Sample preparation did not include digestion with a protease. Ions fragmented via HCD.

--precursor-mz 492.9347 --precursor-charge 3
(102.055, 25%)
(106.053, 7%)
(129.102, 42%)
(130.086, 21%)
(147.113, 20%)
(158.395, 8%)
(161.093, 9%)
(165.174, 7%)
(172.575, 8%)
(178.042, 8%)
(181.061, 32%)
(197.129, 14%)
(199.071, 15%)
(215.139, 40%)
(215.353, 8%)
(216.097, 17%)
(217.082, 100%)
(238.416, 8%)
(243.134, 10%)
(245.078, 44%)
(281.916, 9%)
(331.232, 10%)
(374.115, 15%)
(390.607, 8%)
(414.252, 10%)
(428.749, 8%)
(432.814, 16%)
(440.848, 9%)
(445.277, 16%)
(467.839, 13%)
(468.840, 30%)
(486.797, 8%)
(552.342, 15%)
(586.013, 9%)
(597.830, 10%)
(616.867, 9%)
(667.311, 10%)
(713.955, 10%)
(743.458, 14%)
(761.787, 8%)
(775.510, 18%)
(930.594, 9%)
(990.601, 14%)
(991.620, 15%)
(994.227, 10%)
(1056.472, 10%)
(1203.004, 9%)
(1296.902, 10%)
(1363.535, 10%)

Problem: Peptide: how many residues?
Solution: It has 13 residues.

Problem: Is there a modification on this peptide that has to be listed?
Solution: No, nothing to report.

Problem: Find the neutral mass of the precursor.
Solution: A neutral mass of 1475.782 Da follows from (m/z − 1.00728) × 3.

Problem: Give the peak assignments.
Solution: imm(E) (102.055), y1-H2O (129.102), y1-NH3 (130.086), y1 (147.113), a2 (217.082), b2 (245.078), y3 (331.232), b3 (374.115), y8++ (445.277), y9-H2O++ (486.797), y10++ (552.342), y11++ (616.867), y7 (775.510), y9 (990.601)

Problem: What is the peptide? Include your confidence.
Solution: DEELTNTSKKALK
Estimated probability: 0.99

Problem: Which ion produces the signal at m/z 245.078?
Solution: m/z 245.078 = b2; the first 2 residues (DE), charge 1+.

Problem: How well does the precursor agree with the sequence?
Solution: Theory gives m/z 492.9350; the error is then -0.6 ppm.

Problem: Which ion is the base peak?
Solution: The ion a2 gives the peak at m/z 217.082; it corresponds to the first 2 residues (DE), charge 1+, minus CO.